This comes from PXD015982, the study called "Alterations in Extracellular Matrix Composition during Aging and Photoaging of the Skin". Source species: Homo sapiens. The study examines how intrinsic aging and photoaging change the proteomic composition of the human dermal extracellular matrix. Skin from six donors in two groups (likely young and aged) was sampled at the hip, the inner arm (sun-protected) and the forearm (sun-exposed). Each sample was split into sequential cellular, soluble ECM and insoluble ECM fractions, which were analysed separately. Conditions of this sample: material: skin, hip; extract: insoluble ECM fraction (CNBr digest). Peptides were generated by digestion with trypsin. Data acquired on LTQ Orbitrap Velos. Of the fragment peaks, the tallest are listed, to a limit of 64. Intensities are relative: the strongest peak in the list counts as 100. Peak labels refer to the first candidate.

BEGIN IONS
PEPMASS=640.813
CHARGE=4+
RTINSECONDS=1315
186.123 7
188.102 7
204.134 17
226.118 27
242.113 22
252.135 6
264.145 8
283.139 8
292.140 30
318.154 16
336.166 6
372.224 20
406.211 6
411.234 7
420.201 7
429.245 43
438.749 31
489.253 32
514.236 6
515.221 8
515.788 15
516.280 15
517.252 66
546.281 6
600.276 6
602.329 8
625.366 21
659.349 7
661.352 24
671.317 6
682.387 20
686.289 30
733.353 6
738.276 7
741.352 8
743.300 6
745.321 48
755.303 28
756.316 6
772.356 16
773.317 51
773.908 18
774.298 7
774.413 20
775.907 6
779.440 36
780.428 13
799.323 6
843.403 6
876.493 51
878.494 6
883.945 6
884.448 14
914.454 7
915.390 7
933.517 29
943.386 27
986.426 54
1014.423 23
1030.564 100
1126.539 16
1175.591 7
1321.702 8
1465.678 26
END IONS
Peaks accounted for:
204.13 → y2
372.22 → y4
429.25 → y5
625.37 → y7
682.39 → y8
779.44 → y9
876.49 → y10
438.75 → y10(2+)
933.52 → y11
1030.56 → y12
515.79 → y12(2+)
1321.70 → y15
661.35 → y15(2+)
773.91 → y18(2+)
516.28 → y18(3+)
515.22 → b5
686.29 → b7
773.32 → b8
943.39 → b10
1014.42 → b11
186.12 → y2-H2O
755.30 → b8-H2O
745.32 → a8
915.39 → a10
986.43 → a11
226.12 → int(GAP)
242.11 → int(P[Oxidation]GA)
252.14 → int(PGP)
283.14 → int(GAPG)
292.14 → int(PGH)
406.21 → int(PGPPG)
517.25 → int(PGAPGH)
774.41 → y18(2+)+i
Peptide call: GDRGENGSP[Oxidation]GAPGAPGHPGPPGPVGPAGK
Est. probability: 75%
Precursor neutral mass: 2559.223 Da